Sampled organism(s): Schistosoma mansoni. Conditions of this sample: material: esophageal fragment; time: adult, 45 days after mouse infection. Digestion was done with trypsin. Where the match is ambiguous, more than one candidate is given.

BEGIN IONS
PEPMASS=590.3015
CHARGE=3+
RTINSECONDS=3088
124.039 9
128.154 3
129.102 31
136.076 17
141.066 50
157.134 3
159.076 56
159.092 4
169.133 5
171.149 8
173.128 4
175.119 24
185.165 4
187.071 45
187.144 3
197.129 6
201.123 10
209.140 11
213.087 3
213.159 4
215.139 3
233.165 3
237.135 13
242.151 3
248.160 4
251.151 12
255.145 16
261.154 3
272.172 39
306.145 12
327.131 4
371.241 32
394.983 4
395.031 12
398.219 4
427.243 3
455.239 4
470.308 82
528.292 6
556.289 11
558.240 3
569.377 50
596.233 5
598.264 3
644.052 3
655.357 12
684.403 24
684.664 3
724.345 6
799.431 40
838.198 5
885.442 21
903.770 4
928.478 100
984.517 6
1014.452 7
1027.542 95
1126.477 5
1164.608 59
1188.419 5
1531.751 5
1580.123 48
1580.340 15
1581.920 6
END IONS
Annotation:
159.076,a2
169.133,internal VP-CO
175.119,y1
187.071,b2
197.129,internal VP
209.140,internal HV-CO
237.135,internal HV
251.151,internal IH
255.145,y2-NH3
272.172,y2
306.145,internal TGF
327.131,b4-H2O
371.241,y3
398.219,internal FIH
455.239,internal GFIH
470.308,y4
569.377,y5
684.403,y6
724.345,b7-H2O
799.431,y7
928.478,y8
1027.542,y9
1164.608,y10
Candidate: GETGFIHVEDDVVVPR
Estimated probability: 0.99
Mods: none; Theoretical neutral mass: 1767.8792 Da; Precursor mass error: +2.0 ppm; Matched intensity: 67%; Organism: Schistosoma mansoni; Residues the ladder does not order: G1-E2, T3-I6